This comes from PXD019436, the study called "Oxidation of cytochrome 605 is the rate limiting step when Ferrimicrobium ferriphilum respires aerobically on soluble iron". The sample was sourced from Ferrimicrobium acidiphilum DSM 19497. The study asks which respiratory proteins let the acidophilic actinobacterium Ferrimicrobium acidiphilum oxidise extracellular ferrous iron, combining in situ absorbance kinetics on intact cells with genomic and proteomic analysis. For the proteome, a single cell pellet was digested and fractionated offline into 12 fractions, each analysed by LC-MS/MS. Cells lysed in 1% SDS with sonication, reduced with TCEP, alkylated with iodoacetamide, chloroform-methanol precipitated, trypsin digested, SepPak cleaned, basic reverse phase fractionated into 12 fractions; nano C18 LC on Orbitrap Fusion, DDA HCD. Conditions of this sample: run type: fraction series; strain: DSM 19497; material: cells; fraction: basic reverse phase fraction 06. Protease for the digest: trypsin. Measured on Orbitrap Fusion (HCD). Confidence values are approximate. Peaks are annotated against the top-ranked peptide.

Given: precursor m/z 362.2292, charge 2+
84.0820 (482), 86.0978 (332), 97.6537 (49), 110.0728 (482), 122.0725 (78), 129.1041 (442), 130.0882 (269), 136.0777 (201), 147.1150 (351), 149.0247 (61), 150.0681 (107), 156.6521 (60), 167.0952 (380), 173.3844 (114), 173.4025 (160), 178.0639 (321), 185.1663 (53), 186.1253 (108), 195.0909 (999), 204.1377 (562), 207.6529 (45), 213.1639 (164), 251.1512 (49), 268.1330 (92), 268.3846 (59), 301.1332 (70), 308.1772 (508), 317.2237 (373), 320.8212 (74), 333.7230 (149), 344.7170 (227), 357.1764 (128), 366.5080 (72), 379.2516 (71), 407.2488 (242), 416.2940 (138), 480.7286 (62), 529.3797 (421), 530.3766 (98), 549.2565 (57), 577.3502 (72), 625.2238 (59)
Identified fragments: 84.0820 = Imm-K-NH3, 86.0978 = Imm-L/I, 110.0728 = Imm-H, 129.1041 = y1-H2O, 130.0882 = y1-NH3, 147.1150 = y1, 167.0952 = a2, 185.1663 = internal LV-CO, 186.1253 = y2-H2O, 195.0909 = b2, 204.1377 = y2, 213.1639 = internal LV, 308.1772 = b3, 317.2237 = y3, 333.7230 = y6++, 379.2516 = a4, 407.2488 = b4, 416.2940 = y4, 529.3797 = y5, 577.3502 = b6
Proposed sequence: GHLVIGK [very strong]
Calculated monoisotopic mass: 722.4439 Da
Precursor error: -0.1 ppm
Taxon: Ferrimicrobium acidiphilum
Residues the ladder does not order: none